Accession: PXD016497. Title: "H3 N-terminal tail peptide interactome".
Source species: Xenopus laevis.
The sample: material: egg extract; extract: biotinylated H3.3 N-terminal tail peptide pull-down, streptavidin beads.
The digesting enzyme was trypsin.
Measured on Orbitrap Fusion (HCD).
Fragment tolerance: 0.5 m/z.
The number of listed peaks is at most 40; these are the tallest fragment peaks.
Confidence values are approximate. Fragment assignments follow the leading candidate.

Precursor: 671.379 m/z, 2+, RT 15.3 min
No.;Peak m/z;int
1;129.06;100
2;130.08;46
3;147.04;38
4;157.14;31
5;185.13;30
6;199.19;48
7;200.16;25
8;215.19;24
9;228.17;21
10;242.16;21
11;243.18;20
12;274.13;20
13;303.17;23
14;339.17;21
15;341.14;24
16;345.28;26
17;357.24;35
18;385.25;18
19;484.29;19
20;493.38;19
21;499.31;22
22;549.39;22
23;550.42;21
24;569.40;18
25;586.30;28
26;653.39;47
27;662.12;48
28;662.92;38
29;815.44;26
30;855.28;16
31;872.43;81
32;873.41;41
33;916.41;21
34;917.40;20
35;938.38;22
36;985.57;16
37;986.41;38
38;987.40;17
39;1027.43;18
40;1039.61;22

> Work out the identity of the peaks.
- y1-H2O, 157.14
- a2, 215.19
- y2-H2O, 228.17
- b3-H2O, 339.17
- y3, 345.28
- b3, 357.24
- y4-NH3, 385.25
- y10-H2O++, 484.29
- y10++, 493.38
- y5, 499.31
- y6, 586.30
- parent-H2O++, 662.12
- y8, 815.44
- y9, 872.43
- y9 13C, 873.41
- y10, 985.57

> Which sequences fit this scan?
ELNLGTKSPGVAR
Certainty: 0.99

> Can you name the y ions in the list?
y3, y5, y6, y8, y9 and y10.

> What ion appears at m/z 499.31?
m/z 499.31 represents y5, namely the last 5 residues (PGVAR), charge 1+.

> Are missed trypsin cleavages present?
Total missed: 1 (after K7).

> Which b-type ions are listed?
b3.